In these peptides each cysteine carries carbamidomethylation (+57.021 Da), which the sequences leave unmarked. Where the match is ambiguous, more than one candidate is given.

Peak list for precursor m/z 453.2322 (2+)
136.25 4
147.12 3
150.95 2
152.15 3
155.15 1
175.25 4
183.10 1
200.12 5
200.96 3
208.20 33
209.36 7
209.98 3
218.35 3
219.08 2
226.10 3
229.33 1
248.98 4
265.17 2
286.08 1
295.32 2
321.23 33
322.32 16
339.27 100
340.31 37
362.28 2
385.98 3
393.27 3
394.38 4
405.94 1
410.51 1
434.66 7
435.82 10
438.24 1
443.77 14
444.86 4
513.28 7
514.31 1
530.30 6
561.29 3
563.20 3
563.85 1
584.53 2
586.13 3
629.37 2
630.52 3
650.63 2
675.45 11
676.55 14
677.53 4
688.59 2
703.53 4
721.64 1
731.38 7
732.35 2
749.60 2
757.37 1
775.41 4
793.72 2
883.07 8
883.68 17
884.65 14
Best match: IYVDAFR plus a sodium ion in place of a proton (+21.982 Da), site not determined - low, 40% / anything else - low, 60%
Peak assignments:
175.25  y1+ +R
393.27  y3+ +AF
530.30  y4+ +D[Cation:Na]
629.37  y5+ +V
731.38  b6+
775.41  y6-NH3+
136.25  immonium Y
732.35  b6+ iso1

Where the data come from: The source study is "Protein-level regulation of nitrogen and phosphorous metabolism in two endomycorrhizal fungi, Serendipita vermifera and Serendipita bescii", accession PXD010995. This sample is of Serendipita vermifera MAFF 305830 origin. Experimental condition: method: 2D LC-MS/MS, LTQ Orbitrap. For digestion, trypsin was used. Low-resolution MS/MS; allow 0.5 m/z on fragment masses.